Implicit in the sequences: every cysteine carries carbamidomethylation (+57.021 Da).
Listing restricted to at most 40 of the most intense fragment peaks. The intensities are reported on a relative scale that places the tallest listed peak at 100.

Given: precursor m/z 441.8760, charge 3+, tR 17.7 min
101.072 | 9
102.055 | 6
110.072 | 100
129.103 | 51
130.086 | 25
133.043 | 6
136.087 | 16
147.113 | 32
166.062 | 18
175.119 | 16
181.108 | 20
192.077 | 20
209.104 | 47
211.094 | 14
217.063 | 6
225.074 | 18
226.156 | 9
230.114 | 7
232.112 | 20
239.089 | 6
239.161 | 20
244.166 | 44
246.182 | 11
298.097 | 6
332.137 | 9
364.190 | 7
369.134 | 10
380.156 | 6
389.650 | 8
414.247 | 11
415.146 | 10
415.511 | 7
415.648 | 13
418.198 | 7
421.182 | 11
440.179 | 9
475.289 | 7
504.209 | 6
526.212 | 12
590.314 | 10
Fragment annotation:
ion	m/z
immonium Q	101.072
immonium E	102.055
immonium H	110.072
y1-H2O	129.103
y1-NH3	130.086
immonium C(cam)	133.043
y1	147.113
a2	181.108
b2	209.104
y2	246.182
y6^2	364.190
b3	369.134
y10^3	418.198
y4	475.289
int(HCVE)	526.212
y5	590.314
Peptide candidates:
1) AHCVEHDTQVK (confidence 99%)
Modifications: only the fixed ones | Elemental formula: C54H86N18O19S | Monoisotopic mass: 1322.6037 Da | Mass error: +1.8 ppm | Share of listed intensity explained: 54% | Backbone bonds with an ion: 8 of 10 | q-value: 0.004 | Peptide ends: one end was not made by the enzyme | Order not shown by the fragments: V4-E5, T8-Q9

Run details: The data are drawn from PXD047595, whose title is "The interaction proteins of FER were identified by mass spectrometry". The sample comes from Arabidopsis thaliana. Conditions of this sample: genotype: FER-GFP transgenic; treatment: FER-GFP pull-down. Cleaved with trypsin. The spectra come from Q Exactive Plus, and fragmentation was by HCD.